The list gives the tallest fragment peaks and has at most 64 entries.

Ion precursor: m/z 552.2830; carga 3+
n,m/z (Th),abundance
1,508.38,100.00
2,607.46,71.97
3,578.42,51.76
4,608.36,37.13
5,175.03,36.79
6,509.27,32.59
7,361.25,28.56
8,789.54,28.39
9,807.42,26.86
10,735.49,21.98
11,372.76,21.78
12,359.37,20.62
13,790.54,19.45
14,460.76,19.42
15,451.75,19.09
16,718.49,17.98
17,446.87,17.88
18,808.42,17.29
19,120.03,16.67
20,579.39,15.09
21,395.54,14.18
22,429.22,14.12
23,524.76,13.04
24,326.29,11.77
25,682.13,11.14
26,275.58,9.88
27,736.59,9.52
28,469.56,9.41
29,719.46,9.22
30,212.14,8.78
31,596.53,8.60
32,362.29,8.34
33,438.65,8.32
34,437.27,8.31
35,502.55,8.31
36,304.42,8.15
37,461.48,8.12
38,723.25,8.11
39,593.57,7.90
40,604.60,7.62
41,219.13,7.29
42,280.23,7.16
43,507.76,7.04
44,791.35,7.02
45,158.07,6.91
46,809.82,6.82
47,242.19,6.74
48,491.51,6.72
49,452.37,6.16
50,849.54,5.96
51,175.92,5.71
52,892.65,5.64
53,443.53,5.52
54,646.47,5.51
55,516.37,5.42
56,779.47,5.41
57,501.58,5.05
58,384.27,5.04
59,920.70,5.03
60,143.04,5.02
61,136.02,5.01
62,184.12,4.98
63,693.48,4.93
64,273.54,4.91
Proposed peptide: EYRFPNLQVFADR - 99%
Calculated monoisotopic mass: 1653.8263 Da
Explained intensity: 59%
Cleavages seen: 8 of 12
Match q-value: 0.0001
Neutral mass: 1653.827 Da
Peak identities:
mz,ion
120.03,F immonium
136.02,Y immonium
158.07,y1-NH3
175.03,y1
304.42,y5 2+
359.37,y6-H2O 2+
361.25,y3
362.29,y3 iso1
460.76,b7 2+
508.38,y4
509.27,y4 iso1
524.76,b8 2+
578.42,b4-H2O
579.39,b4-H2O iso1
607.46,y5
608.36,y5 iso1
682.13,y11 2+
693.48,b5
735.49,y6
736.59,y6 iso1
807.42,b6
808.42,b6 iso1

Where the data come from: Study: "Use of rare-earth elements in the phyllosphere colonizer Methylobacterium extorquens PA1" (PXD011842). The biological source of the sample is Methylorubrum extorquens PA1. Protein cleavage by trypsin. Instrument used: Orbitrap Fusion. Fragmentation used: HCD. Fragment masses are of low resolution, good to about 0.5 m/z.